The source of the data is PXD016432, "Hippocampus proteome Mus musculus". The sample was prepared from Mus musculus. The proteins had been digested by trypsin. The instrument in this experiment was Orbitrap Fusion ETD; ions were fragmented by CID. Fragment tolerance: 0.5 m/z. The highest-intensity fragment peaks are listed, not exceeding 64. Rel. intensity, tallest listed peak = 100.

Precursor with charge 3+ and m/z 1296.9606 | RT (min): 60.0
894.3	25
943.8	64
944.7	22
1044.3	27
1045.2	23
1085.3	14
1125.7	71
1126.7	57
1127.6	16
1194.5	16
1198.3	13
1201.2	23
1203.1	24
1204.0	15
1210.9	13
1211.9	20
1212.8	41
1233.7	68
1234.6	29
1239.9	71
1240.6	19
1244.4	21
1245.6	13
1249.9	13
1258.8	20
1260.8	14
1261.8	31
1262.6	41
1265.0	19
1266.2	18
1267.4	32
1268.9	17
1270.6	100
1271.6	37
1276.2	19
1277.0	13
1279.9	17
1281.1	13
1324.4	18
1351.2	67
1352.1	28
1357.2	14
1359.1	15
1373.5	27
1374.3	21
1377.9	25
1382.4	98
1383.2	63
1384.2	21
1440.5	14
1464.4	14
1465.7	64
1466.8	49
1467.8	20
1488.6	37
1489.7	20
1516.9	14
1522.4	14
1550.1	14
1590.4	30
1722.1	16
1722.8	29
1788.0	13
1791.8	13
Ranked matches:
1) ATPYNYPVPVRDDGNMPDVPSHPQ(deam)DPLGPSLDWLK (confidence 50%)
2) ATPYNYPVPVRDDGN(deam)MPDVPSHPQDPLGPSLDWLK (confidence 20%)
3) anything else (confidence 30%)
Same sequence; the site is what is uncertain.
Observed mass: 3887.860 Da
Annotation (top candidate): 943.8 y17^2, 1125.7 y10, 1126.7 y10+i, 1201.2 y22^2, 1203.1 b22-H2O^2, 1210.9 b33^3, 1211.9 b22^2, 1239.9 y33^3, 1240.6 y11, 1258.8 y23^2 or b11, 1260.8 b23^2, 1373.5 b12 or b25-H2O^2, 1382.4 b25^2, 1488.6 b13, 1489.7 b13+i, 1590.4 y29^2, 1788.0 y16